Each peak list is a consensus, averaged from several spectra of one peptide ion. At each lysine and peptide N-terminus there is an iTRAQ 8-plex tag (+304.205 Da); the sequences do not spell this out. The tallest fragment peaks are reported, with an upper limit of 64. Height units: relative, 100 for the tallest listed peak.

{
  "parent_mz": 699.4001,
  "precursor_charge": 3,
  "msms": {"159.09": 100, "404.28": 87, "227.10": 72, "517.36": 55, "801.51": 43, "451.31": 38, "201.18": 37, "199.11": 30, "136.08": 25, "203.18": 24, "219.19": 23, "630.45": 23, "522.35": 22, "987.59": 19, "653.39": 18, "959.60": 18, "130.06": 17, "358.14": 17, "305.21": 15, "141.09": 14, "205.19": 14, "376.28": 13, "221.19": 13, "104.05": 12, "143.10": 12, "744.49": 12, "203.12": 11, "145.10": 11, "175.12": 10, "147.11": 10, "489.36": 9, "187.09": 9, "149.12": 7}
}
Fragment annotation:
104.05: imm(M)
159.09: imm(W)
199.11: internal-PE-CO
227.10: internal-PE
305.21: whole tag
358.14: internal-PEM
376.28: a1
404.28: b1
451.31: y1
517.36: b2
522.35: y2
630.45: b3
653.39: y3
744.49: b5
801.51: b6
959.60: a7
987.59: b7
Ranked matches:
  VLLGGGWPEMVMAK | 99%
Modified residues: only the fixed ones; Molecular formula: C82[13C]14H158N22[15N]2O23S2; Theoretical neutral mass: 2095.1783 Da; Explained intensity: 71%; Bond coverage: 9 of 13; Stretches of unproven order: P8-V11

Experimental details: The sample was prepared from Arabidopsis thaliana. Dissociation method: HCD.